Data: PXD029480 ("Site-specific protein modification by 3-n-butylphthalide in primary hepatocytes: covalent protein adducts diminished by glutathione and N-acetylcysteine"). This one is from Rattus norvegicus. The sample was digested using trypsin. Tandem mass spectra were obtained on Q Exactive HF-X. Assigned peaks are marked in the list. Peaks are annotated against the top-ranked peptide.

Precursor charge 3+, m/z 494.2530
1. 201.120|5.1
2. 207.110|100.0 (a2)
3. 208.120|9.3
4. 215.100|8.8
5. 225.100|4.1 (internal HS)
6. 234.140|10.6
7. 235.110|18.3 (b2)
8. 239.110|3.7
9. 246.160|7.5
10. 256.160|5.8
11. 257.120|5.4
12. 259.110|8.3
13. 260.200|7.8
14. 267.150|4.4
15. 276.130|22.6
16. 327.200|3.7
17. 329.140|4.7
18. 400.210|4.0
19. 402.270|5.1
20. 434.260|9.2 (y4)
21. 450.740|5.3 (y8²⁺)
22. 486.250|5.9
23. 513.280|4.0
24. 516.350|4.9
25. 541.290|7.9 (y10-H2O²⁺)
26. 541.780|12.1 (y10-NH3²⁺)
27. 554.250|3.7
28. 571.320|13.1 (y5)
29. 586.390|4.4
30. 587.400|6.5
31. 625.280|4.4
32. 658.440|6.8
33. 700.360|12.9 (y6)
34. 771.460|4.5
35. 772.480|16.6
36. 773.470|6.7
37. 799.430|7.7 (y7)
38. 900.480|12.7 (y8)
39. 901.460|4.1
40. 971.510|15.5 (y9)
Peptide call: SFFQATVEHSLSK
Probability correct: 0.99
PTMs: none
Molecular formula: C67H101N17O21
Mass error: +0.9 ppm
Explained intensity: 54%
Bonds covered: 7 of 12
Protein match: Epiplakin 1 (Eppk1, A0A8I6AHY5)
Protein positions: 307-319
Species: Rattus norvegicus
Measured neutral mass: 1479.737 Da
Residues the ladder does not order: S1-F2, F3-Q4, S10-K13